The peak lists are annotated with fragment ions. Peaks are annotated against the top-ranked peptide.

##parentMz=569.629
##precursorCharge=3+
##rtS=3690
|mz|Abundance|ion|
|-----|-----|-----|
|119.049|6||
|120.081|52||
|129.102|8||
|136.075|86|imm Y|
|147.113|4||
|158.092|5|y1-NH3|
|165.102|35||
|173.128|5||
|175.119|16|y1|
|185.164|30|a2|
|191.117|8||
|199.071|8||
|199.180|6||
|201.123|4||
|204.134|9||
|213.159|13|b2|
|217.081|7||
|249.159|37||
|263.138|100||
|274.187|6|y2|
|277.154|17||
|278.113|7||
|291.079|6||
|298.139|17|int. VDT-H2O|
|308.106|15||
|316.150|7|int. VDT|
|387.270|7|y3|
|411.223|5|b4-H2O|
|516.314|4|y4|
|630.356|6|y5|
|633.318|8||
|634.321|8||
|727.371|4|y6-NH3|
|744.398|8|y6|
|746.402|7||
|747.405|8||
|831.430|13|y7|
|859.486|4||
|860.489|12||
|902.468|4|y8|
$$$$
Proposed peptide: IVDTVYNASNNELVR
Match confidence: confident
Modified residues: none; Bond coverage: 9 of 14; Source protein: 40S ribosomal protein S8 (bma-rps-8, A0A0K0J019); Position in protein: 78-92; Precursor neutral mass: 1705.865 Da; Order taken from the database: I1-V2, D3-N7

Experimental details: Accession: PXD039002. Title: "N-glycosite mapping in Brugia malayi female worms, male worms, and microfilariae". The sample under study is from Brugia malayi. Conditions of this sample: material: microfilariae; time: microfilariae; treatment: PNGase F deglycosylation in 18O water; extract: total tryptic peptides (no enrichment). The proteins had been digested by trypsin. Data were collected with HCD fragmentation on Q Exactive.